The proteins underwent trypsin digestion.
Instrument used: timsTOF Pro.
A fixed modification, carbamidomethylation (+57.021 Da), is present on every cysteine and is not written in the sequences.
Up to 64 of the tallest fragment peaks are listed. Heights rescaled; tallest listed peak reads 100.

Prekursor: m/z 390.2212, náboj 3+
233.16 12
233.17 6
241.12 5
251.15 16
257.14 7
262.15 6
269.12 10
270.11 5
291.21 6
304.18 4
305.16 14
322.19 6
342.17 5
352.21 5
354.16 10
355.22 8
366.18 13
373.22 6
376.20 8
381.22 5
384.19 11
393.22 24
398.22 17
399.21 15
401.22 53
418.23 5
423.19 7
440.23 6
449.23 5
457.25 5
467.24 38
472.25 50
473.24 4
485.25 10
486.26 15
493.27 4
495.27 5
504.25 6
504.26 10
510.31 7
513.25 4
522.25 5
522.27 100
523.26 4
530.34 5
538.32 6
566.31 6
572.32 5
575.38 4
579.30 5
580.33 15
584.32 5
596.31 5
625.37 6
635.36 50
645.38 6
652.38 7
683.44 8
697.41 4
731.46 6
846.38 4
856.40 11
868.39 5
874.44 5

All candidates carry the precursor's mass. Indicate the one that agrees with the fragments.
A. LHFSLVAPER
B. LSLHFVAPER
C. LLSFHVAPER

It is A, LHFSLVAPER.

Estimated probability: 99%
Labelled peaks:
401.22 → y3
472.25 → y4
251.15 → b2
398.22 → b3
485.25 → b4
697.41 → b6
384.19 → y3-NH3
467.24 → b4-H2O
580.33 → b5-H2O
457.25 → a4